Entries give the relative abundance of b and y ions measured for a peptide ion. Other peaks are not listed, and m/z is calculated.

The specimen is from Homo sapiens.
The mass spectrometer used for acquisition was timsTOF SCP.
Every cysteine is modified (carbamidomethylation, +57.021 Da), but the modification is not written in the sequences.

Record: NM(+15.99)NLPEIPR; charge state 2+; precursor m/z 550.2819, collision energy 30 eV
262.086 17 b(2)
272.172 21 y(2)
376.129 35 b(3)
385.256 22 y(3)
489.213 11 b(4)
514.298 12 y(4)
586.265 14 b(5)
611.351 100 y(5)
715.308 4 b(6)
724.435 13 y(6)
838.478 20 y(7)

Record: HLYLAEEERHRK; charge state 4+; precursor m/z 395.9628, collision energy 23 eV
251.150 67 b(2)
363.212 61 y(5)++
414.214 100 b(3)
427.733 66 y(6)++
428.714 34 b(7)++
492.254 58 y(7)++
527.298 62 b(4)
527.773 44 y(8)++
584.315 49 y(9)++

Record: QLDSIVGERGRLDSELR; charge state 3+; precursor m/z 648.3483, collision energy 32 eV
288.203 76 y(2)
444.209 61 b(4)
473.259 66 y(8)++
504.278 51 y(4)
551.310 58 y(9)++
615.831 4 y(10)++
619.305 100 y(5)
644.342 4 y(11)++
656.361 44 b(6)
693.876 67 y(12)++
720.384 56 b(13)++
750.418 34 y(13)++
793.934 66 y(14)++
828.421 67 b(15)++
842.425 22 b(8)
851.448 42 y(15)++
884.963 51 b(16)++
907.990 37 y(16)++

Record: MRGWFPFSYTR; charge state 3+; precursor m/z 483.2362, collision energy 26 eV
385.695 100 y(6)++
388.189 31 b(6)++
526.262 60 y(4)
531.250 50 b(4)
673.330 50 y(5)
678.318 57 b(5)
770.383 50 y(6)

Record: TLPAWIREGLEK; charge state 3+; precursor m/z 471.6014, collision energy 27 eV
276.155 60 y(2)
446.261 39 y(4)
515.788 34 y(8)++
551.306 34 y(9)++
569.308 3 b(5)
599.833 100 y(10)++
731.405 29 y(6)
844.489 18 y(7)
1030.568 13 y(8)
1101.605 17 y(9)

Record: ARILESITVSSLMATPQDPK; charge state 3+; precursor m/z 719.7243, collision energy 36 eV
341.230 31 b(3)
359.193 54 y(3)
442.764 100 b(8)++
454.314 46 b(4)
487.251 20 y(4)
492.298 87 b(9)++
535.814 71 b(10)++
584.304 37 y(5)
670.388 11 b(6)
685.352 49 y(6)
756.389 46 y(7)
783.472 17 b(7)
884.520 37 b(8)
887.429 58 y(8)
983.588 48 b(9)
1000.513 65 y(9)
1087.545 29 y(10)
1573.862 6 b(15)

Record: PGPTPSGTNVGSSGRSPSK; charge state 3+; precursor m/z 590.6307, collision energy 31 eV
252.134 15 b(3)
331.198 2 y(3)
353.182 18 b(4)
403.212 28 y(8)++
418.230 17 y(4)
431.723 26 y(9)++
450.235 15 b(5)
481.257 15 y(10)++
537.267 36 b(6)
538.278 22 y(11)++
588.802 16 y(12)++
594.288 16 b(7)
617.313 19 y(13)++
631.352 23 y(6)
660.829 40 y(14)++
695.336 16 b(8)
709.355 100 y(15)++
718.384 17 y(7)
720.347 19 b(16)++
759.879 22 y(16)++
768.874 17 b(17)++
805.416 14 y(8)
808.405 29 y(17)++
809.379 21 b(9)
812.390 15 b(18)++
836.916 39 y(18)++
862.438 44 y(9)
908.447 10 b(10)
961.506 9 y(10)
965.469 12 b(11)
1052.501 11 b(12)
1417.703 16 y(15)

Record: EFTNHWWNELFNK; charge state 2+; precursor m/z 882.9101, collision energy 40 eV
261.156 100 y(2)
408.224 88 y(3)
492.209 64 b(4)
521.308 55 y(4)
629.268 89 b(5)
650.351 69 y(5)
764.394 60 y(6)
815.347 44 b(6)
950.473 26 y(7)
1136.552 42 y(8)
1387.654 82 y(10)

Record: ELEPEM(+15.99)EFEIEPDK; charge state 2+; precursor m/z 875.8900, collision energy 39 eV
243.134 76 b(2)
359.193 100 y(3)
372.177 32 b(3)
488.235 66 y(4)
598.272 18 b(5)
601.319 31 y(5)
730.362 36 y(6)
745.307 32 b(6)
874.350 29 b(7)
877.430 27 y(7)
1006.473 9 y(8)
1021.418 32 b(8)
1153.508 27 y(9)
1379.604 19 y(11)